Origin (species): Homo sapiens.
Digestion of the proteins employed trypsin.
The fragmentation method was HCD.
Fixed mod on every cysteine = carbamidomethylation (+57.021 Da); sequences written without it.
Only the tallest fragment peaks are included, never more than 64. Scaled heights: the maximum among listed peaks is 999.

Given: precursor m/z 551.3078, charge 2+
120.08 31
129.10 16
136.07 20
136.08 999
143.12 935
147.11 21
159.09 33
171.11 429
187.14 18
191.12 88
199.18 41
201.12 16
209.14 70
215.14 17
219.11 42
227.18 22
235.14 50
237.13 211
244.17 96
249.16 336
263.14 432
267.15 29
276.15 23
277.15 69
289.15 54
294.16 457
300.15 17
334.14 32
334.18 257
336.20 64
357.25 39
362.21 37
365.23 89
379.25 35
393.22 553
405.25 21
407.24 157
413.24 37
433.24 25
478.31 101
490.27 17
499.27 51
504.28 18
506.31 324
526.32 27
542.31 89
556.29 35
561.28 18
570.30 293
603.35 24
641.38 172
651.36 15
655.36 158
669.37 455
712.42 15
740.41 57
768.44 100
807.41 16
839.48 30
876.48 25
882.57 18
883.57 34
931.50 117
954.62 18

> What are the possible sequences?
AVYIGVHVPF, 99%

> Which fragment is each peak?
immonium F = 120.08, immonium Y = 136.08, a2 = 143.12, b2 = 171.11, VH-CO internal = 209.14, VH internal = 237.13, YI-CO internal = 249.16, y2 = 263.14, YI internal = 277.15, GVH internal = 294.16, b3 = 334.18, VHV internal = 336.20, y3 = 362.21, GVHV internal = 393.22, IGVH internal = 407.24, VYIG internal = 433.24, y4 = 499.27, b5 = 504.28, precursor-H2O 2+ = 542.31, b6 = 603.35, y6 = 655.36, a7 = 712.42, b7 = 740.41, y7 = 768.44, b8 = 839.48, y8 = 931.50